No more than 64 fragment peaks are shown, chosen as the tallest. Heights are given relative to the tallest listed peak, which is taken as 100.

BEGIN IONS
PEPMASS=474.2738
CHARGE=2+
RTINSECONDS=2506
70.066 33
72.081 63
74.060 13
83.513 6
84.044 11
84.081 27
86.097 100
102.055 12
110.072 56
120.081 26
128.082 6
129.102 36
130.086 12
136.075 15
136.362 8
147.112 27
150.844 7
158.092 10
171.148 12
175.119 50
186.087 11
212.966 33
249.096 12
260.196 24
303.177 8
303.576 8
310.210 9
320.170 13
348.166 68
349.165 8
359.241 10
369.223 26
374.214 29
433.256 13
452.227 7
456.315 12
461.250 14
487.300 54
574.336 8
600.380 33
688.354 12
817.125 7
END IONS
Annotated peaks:
175.119,y1 +R
303.177,y2 +Q
374.214,y3 +A
487.300,y4 +L
600.380,y5 +L
369.223,y6²⁺ +H
348.166,b3 +[-17.0265]-QVH
461.250,b4 +L
574.336,b5 +L
158.092,y1-NH3
84.044,a1
320.170,a3
433.256,a4
72.081,immonium V
86.097,immonium L/I
110.072,immonium H
Best hit: [-17.0265]-QVHLLAQR - confident
Mods: cyclisation to pyroglutamate on the N-terminus; Elemental formula: C42H70N14O11; Monoisotopic mass: 946.5348 Da; Precursor mass error: -1.9 ppm; Intensity explained: 59%; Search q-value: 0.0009; Source protein: Threonine aldolase 1 (THA1, F1MVX8); Residues: 225-232; Taxon: Bos taurus; Neutral mass: 946.533 Da; Order taken from the database: Q1-V2

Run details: Sample: Bos taurus. Experimental condition: strain: German Holstein; material: kidney cortex and medulla; medium: total mixed ration, 15% crude protein. Protease used: trypsin. These spectra were measured on Q Exactive HF.